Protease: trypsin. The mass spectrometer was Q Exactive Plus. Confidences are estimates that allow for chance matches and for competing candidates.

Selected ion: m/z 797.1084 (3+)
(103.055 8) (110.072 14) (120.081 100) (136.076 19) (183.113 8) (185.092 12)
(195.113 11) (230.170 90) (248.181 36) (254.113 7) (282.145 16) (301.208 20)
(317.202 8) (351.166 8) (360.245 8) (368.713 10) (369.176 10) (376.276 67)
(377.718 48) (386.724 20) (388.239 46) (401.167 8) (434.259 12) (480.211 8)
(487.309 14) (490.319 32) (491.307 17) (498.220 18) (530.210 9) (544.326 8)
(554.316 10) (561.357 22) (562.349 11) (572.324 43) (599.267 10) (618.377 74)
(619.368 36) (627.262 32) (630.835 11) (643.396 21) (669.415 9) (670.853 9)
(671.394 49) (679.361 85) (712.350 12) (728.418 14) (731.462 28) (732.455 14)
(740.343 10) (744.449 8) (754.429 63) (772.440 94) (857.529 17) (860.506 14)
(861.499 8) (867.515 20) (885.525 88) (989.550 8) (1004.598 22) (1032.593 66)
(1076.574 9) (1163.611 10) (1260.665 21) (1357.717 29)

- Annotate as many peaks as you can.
  imm. F = 120.081, b6 = 772.440, whole tag = 230.170, b7 = 885.525, y11 2+ = 679.361, y4 = 618.377, y1 = 376.276, b8 = 1032.593, b6-H2O = 754.429, b5 = 671.394, b2 = 388.239, b4 = 572.324, y2 = 490.319, int(PPSSEE) = 627.262, y11 = 1357.717, y5 = 731.462, a8 = 1004.598, y3 = 561.357, a5 = 643.396, y10 = 1260.665, b1 = 301.208, b7-H2O = 867.515, int(PPSSE) = 498.220, a7 = 857.529, int(PPS) = 282.145, y6 = 860.506, int(SP) = 185.092, y10 2+ = 630.835, int(PP) = 195.113, b4-H2O = 554.316, int(PPSS) = 369.176, y9 = 1163.611, int(PSSEE) = 530.210, y11-NH3 2+ = 670.853, y8 = 1076.574, a2 = 360.245, a6 = 744.449, y3-NH3 = 544.326, y7 = 989.550, int(PSSE) = 401.167

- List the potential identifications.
  [+229.1629]-ASPSVTLFPPSSEELGANK[+229.1629] (confidence 99%)

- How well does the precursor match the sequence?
  A theoretical m/z of 797.1054 puts the error at +3.8 ppm.

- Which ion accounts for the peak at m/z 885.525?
  The peak at m/z 885.525 comes from b7, that is, the first 7 residues (ASPSVTL), charge 1+.

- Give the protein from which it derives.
  Ig-like domain-containing protein (A0A8C0SZ77), residues 5 to 23; the same sequence is also encoded elsewhere (other genes: 12).

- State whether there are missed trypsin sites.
  Missed sites: 0.